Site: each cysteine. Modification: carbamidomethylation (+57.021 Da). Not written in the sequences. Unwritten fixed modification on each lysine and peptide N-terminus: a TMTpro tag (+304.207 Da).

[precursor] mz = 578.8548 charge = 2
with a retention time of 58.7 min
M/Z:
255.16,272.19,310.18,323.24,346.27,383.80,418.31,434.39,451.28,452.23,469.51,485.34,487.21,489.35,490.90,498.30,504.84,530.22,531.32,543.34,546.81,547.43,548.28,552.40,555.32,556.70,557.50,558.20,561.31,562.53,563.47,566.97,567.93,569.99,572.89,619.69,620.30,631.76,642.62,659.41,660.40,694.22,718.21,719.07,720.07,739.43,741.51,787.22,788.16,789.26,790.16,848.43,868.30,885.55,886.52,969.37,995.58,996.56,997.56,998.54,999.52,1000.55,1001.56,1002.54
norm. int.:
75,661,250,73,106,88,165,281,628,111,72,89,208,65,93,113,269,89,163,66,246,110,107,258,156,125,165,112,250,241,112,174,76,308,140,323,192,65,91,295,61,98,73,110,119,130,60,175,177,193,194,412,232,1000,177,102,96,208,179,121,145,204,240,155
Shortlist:
  LIQPEPR (70%)
Explained peaks:
- 255.16: y2-NH3
- 272.19: y2
- 418.31: b1
- 498.30: y4
- 531.32: b2
- 569.99: p-H2O++
- 659.41: b3
- 660.40: b3 M+1
- 739.43: y6
- 885.55: b5
- 886.52: b5 M+1

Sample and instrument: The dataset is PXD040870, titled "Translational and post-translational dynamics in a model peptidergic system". The sample was obtained from Rattus norvegicus. Conditions of this sample: strain: Sprague Dawley; material: supraoptic nucleus (neuronal cell bodies); group: treatments mixed within TMT plex: control and 48 h water deprivation; fraction: 12. Proteins were proteolysed with trypsin. Instrument: Orbitrap Fusion Lumos, CID. Expect fragment mass errors of up to 0.5 m/z.